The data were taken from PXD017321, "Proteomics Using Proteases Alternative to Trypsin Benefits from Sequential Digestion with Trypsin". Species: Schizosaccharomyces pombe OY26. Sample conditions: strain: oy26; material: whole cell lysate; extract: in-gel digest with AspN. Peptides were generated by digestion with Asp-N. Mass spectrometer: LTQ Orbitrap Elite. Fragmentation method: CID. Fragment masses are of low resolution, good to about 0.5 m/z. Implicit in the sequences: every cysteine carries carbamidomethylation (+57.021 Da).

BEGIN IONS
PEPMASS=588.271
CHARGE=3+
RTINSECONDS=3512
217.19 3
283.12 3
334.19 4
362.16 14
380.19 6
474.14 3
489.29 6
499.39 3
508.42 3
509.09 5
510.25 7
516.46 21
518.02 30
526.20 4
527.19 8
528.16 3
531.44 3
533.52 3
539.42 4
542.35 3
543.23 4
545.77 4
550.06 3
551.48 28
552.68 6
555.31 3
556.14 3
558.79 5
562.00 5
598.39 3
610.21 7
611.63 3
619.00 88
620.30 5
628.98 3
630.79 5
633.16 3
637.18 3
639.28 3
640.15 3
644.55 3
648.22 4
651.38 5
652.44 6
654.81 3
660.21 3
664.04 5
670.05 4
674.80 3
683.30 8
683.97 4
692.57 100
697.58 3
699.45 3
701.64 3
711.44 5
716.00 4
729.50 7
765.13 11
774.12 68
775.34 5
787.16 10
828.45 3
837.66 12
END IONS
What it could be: {"DTYFAMGRGM(ox)QRAATA": "likely, 80%", "DTYFAM(ox)GRGMQRAATA": "unlikely, 15%"}
Protein match: Probable 5-methyltetrahydropteroyltriglutamate--homocysteine methyltransferase (met26, Q9UT19) | Location: 92-107 | Organism: Schizosaccharomyces pombe
Peaks accounted for, assuming the first:
m/z 692.57: y(13)^2
m/z 619.00: y(12)^2
m/z 774.12: y(14)^2
m/z 518.02: y(10)^2
m/z 516.46: y(14)^3
m/z 362.16: b(3)-H2O
m/z 837.66: b(15)^2
m/z 765.13: y(14)-H2O^2
m/z 787.16: b(14)^2
m/z 527.19: b(4)
m/z 380.19: b(3)
m/z 598.39: b(5)
m/z 528.16: b(4) iso1
m/z 217.19: b(2)